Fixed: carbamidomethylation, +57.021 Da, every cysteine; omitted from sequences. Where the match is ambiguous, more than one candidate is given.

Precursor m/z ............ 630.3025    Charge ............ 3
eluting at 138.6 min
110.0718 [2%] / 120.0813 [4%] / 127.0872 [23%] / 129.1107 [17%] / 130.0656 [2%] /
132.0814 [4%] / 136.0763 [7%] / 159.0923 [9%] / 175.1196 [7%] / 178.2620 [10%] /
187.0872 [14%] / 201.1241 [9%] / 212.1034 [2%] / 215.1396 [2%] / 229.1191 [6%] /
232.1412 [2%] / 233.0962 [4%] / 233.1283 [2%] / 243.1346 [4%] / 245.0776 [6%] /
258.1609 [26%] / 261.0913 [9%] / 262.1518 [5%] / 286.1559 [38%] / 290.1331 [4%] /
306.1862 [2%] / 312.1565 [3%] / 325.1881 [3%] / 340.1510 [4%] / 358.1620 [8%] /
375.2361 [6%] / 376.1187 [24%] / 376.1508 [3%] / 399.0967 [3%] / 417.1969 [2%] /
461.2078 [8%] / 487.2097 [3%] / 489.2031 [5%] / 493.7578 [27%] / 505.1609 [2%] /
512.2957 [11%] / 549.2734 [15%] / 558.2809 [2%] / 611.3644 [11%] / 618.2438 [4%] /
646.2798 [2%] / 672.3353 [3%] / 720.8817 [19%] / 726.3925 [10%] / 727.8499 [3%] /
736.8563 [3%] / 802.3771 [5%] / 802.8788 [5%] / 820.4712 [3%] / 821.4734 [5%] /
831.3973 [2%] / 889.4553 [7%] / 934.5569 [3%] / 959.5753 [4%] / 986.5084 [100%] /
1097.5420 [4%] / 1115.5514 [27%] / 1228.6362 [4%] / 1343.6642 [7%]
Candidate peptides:
  VWMEDIEPYDVHLSR, 99%
PTMs: none
Chemical formula: C85H125N21O26S
Calculated monoisotopic mass: 1887.8825 Da
Precursor mass error: +1.7 ppm
Explained intensity: 74%
Backbone bonds with an ion: 13 of 14
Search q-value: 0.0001
Precursor neutral mass: 1887.886 Da
Residues whose order the peaks leave open: V1-W2
Peak identities: immonium H = 110.0718; immonium Y = 136.0763; immonium W = 159.0923; y1 = 175.1196; internal-LS = 201.1241; internal-IE-CO = 215.1396; internal-DI = 229.1191; internal-ME-CO = 233.0962; internal-IE = 243.1346; internal-ED = 245.0776; a2 = 258.1609; internal-ME = 261.0913; y2 = 262.1518; b2 = 286.1559; y5^2+ = 306.1862; internal-EDI-H2O = 340.1510; internal-EDI = 358.1620; y3 = 375.2361; internal-MED = 376.1187; internal-PYD = 376.1508; b3 = 417.1969; internal-MEDI = 489.2031; y8^2+ = 493.7578; y4 = 512.2957; y9-H2O^2+ = 549.2734; y9^2+ = 558.2809; y5 = 611.3644; y11^2+ = 672.3353; y6 = 726.3925; y12-H2O^2+ = 727.8499; y12^2+ = 736.8563; y13^2+ = 802.3771; y13^2+ M+1 = 802.8788; y7 = 889.4553; y8 = 986.5084; y9-H2O = 1097.5420; y9 = 1115.5514; y10 = 1228.6362; y11 = 1343.6642

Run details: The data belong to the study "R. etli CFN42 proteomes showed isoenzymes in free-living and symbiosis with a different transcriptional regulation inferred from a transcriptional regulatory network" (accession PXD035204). In terms of species, the sample is from Rhizobium etli CFN 42. Sample details: strain: CFN42; material: free-living cells; setting: free-living culture; time: 6 h growth; medium: minimal medium with ammonium chloride and succinate. Digestion: trypsin. Setup: LTQ, HCD.